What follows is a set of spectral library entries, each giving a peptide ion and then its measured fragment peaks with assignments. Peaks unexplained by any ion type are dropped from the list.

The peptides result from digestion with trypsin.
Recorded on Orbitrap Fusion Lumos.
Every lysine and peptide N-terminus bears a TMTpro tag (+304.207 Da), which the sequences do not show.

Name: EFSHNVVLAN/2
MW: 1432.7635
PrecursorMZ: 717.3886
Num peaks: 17
110.071 4 imm H
204.098 1 y2
434.257 2 b1
451.228 3 b5-H2O++
460.233 100 b5++
500.761 2 y9++
509.767 47 b6++
550.789 1 b7-NH3++
559.302 13 b7++
581.325 3 b2
615.844 1 b8++
650.347 2 b3-H2O
668.357 12 b3
777.421 1 a4
805.416 4 b4
919.459 3 b5
1018.526 1 b6
Match confidence: 99%